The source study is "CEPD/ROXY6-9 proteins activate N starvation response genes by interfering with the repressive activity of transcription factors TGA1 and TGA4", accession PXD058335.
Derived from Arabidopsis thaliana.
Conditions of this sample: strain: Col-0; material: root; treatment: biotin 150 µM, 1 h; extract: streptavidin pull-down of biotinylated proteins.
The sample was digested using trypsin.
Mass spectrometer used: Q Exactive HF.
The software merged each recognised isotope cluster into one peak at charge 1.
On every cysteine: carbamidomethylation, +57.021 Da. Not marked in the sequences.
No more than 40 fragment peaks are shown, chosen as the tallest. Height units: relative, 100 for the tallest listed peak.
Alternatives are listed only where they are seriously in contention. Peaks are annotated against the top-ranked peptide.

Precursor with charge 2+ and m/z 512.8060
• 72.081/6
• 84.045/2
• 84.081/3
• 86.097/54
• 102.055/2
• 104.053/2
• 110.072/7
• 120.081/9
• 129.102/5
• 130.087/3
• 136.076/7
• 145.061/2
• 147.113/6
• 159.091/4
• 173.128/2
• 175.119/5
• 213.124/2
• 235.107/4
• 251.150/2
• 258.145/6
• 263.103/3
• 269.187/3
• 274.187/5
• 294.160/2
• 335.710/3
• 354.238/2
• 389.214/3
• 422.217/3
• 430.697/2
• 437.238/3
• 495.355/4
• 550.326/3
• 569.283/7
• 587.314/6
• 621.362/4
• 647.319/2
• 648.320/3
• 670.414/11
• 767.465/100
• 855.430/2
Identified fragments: [(767.465, "y7"), (86.097, "imm(L/I)"), (670.414, "y6"), (258.145, "b3"), (147.113, "y1"), (129.102, "y1-H2O"), (621.362, "int. PPEILA"), (437.238, "int. LPPE"), (335.710, "y6++"), (550.326, "int. PPEIL"), (130.087, "y1-NH3"), (84.081, "imm(K-NH3)"), (145.061, "b2"), (102.055, "imm(E)"), (84.045, "imm(E-H2O)")]
Likeliest peptide: SGLPPEILAK
Estimated confidence: 0.90
Formula: C47H81N11O14
Calculated monoisotopic mass: 1023.5964 Da
Precursor error: +1.0 ppm
Backbone bonds with an ion: 4 of 9
Observed mass: 1023.597 Da